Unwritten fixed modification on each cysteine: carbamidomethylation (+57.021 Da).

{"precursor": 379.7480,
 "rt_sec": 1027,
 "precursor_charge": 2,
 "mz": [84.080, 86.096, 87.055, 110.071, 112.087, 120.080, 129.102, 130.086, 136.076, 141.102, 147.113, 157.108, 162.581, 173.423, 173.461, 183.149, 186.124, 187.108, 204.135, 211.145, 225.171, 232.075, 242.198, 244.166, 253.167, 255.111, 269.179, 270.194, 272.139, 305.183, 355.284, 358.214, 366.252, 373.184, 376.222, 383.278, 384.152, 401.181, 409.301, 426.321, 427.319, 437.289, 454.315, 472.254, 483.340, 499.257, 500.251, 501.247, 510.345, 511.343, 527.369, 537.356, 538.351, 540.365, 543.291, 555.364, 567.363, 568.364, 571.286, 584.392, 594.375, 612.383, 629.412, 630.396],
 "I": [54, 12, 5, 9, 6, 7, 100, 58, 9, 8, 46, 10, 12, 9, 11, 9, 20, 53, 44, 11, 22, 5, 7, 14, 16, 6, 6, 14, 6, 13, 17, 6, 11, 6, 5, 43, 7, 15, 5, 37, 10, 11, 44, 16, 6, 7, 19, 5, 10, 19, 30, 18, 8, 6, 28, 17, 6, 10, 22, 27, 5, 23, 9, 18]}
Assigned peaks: {"y1": 147.113, "y2": 204.135, "y3": 305.183, "y4": 376.222, "b2": 270.194, "b3": 383.278, "b4": 454.315, "b5": 555.364, "b6": 612.383, "y1-H2O": 129.102, "y1-NH3": 130.086, "y2-H2O": 186.124, "y2-NH3": 187.108, "y4-H2O": 358.214, "b2-NH3": 253.167, "b3-NH3": 366.252, "b4-NH3": 437.289, "b5-H2O": 537.356, "b5-H2O++": 269.179, "b6-H2O": 594.375, "a2": 242.198, "a3": 355.284, "a4": 426.321, "a5": 527.369, "a6": 584.392, "immonium K-NH3": 84.080, "immonium L/I": 86.096, "immonium R-NH3": 112.087}
Best hit: RLLATGK
Confidence: firm
Elemental formula: C33H63N11O9
Precursor mass error: +0.6 ppm
Share of listed intensity explained: 66%
Bond coverage: 5 of 6
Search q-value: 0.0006
From protein: Outer membrane protein, OMP85 family (HMPREF0397_1768, D5REY3)

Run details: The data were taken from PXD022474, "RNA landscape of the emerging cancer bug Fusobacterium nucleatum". The biological source of the sample is Fusobacterium nucleatum subsp. nucleatum ATCC 23726. Recorded for this sample: strain: ATCC 23726. Protease for the digest: trypsin. Fragmentation was carried out by HCD, with Orbitrap Fusion as the instrument.